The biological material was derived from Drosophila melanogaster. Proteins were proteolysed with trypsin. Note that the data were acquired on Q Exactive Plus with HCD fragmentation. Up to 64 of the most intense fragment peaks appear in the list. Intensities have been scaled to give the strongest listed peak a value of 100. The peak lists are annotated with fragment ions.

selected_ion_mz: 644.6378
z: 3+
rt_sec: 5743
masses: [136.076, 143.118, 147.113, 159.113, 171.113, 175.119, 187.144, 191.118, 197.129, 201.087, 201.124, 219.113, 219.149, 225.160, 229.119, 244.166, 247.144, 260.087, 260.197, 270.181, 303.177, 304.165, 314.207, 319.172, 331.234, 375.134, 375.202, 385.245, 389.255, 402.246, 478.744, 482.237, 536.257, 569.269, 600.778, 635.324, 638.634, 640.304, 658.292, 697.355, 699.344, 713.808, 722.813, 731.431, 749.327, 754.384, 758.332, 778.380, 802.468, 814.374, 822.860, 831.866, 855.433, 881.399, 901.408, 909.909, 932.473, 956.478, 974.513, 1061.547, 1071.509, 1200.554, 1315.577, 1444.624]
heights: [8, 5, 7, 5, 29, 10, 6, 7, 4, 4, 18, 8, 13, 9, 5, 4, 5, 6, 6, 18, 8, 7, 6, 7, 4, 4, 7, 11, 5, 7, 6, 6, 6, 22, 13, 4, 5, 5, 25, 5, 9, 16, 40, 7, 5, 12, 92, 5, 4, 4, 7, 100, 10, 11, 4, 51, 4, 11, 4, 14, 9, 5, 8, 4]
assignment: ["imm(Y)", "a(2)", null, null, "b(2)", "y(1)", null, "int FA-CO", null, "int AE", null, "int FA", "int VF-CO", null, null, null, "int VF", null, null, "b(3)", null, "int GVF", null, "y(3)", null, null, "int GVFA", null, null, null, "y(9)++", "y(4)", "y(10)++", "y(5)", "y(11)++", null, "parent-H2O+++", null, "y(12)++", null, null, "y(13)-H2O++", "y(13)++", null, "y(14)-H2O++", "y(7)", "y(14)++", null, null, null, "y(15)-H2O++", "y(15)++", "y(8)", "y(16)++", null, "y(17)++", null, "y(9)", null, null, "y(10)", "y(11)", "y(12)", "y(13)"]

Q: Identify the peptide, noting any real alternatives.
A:
1. IGVFAEDEDTTGKSYSGR, 0.99

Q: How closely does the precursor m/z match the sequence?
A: Calculated m/z: 644.6376; error: +0.4 ppm.

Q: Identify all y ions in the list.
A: y1, y3, y4, y5, y7, y8, y9, y10, y11, y12, y13, y14, y15, y16 and y17.

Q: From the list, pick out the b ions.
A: b2 and b3.

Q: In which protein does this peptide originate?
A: Calcium-transporting ATPase sarcoplasmic/endoplasmic reticulum type (SERCA, P22700), residues 639 to 656.